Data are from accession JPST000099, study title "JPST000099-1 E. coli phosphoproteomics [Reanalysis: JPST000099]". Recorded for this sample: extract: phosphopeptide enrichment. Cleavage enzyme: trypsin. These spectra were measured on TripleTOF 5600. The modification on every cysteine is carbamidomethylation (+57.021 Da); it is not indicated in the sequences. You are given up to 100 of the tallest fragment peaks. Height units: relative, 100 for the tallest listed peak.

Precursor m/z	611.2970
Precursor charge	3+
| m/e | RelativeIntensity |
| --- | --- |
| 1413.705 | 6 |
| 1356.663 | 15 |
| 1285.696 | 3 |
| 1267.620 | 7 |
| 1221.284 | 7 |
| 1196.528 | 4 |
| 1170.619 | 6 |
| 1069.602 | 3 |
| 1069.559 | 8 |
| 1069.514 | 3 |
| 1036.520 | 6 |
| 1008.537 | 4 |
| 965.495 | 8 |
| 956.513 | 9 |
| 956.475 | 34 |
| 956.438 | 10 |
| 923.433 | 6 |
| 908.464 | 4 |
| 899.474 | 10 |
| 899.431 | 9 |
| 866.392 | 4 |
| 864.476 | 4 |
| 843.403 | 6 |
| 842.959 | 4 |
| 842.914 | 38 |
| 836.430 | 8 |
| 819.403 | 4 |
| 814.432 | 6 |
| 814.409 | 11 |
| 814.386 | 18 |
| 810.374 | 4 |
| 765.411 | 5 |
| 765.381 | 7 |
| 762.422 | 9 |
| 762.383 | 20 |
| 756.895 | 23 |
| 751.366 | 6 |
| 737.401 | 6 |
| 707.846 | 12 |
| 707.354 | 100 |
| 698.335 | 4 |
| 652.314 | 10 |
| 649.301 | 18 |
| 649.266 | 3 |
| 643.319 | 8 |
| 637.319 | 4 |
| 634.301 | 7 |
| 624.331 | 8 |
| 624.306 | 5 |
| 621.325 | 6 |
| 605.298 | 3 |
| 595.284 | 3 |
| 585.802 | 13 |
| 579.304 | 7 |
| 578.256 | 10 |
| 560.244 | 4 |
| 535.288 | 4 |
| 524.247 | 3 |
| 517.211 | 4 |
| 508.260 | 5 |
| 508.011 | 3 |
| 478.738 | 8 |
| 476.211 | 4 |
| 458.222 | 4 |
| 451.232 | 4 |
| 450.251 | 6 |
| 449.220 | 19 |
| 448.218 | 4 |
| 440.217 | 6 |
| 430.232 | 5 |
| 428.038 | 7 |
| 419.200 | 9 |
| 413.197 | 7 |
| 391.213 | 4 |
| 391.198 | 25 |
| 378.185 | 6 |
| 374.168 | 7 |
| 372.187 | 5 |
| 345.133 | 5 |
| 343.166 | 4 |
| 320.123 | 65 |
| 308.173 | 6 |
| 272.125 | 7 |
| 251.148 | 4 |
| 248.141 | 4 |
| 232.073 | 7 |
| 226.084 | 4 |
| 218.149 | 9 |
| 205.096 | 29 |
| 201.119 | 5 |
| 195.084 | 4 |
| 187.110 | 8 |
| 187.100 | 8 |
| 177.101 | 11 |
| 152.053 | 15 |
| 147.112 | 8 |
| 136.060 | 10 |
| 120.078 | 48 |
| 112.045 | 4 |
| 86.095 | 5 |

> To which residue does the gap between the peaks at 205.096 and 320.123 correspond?
Between the peaks lies a gap of 115.027, matching aspartate (D), for which the residue mass is 115.027.

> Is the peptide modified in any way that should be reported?
Negative.

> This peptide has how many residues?
Peptide length = 18 residues.

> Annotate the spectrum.
86.095: imm(L/I) | 120.078: imm(F) | 147.112: y1 | 177.101: a2 | 205.096: b2 | 218.149: y2 | 272.125: int(GDV) | 308.173: int(LGH) | 320.123: b3 | 378.185: y3 | 391.198: a4 | 419.200: b4 | 448.218: a5 | 449.220: y4 | 451.232: int(HIAE) | 476.211: b5 | 478.738: y9++ | 560.244: y5-H2O | 578.256: y5 | 585.802: y11++ | 605.298: precursor-H2O+++ | 634.301: y12-H2O++ | 643.319: y12++ | 649.301: y6 | 698.335: y14-H2O++ | 707.354: y14++ | 762.383: y7 | 814.386: y16++ | 842.914: y17++ | 899.431: y8 | 956.475: y9 | 1069.559: y10 | 1267.620: y12-H2O | 1356.663: y13 | 1413.705: y14

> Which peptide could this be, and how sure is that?
FGDVGADTLGHIAEACAK (prob. 99%)

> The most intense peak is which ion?
m/z 707.354 is y14++: the last 14 residues (GADTLGHIAEACAK), charge 2+.

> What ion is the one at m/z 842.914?
The signal at m/z 842.914 is annotated y17++: the last 17 residues (GDVGADTLGHIAEACAK), charge 2+.

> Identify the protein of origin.
Phosphopentomutase (deoB, P0A6K8), residues 23 to 40.